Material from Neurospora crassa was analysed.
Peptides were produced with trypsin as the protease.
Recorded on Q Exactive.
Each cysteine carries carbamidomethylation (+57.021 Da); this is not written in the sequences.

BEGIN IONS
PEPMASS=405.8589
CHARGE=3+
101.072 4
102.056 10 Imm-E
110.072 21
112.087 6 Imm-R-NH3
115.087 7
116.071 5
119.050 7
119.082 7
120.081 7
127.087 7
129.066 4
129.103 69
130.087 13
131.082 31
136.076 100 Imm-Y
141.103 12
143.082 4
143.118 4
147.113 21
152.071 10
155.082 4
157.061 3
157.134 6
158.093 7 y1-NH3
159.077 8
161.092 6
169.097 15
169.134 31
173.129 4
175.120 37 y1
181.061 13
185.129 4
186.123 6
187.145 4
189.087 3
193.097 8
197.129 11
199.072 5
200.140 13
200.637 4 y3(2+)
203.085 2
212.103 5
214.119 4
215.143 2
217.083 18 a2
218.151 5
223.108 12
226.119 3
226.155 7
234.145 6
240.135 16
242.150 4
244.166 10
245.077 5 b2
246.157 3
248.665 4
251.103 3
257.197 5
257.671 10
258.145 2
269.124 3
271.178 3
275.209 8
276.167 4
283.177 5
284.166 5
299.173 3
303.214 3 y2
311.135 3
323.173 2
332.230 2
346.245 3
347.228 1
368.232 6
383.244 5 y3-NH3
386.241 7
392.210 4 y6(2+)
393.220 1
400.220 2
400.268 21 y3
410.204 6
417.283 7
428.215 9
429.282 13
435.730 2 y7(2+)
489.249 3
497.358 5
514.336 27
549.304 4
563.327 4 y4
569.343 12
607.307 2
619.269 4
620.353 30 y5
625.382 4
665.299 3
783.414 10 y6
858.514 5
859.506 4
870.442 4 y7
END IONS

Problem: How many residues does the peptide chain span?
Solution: A total of 10 residues.

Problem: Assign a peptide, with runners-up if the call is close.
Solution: DETSYGYPKR
Conf.: 0.99
Not ruled out: none in contention

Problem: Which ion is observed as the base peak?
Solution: The peak at m/z 136.076 comes from Imm-Y, that is, the immonium ion of tyrosine.

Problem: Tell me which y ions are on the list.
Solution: y1, y2, y3, y4, y5, y6 and y7.

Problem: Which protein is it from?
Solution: Small ribosomal subunit protein RACK1 (cpc-2, Q01369), residues 48 to 57.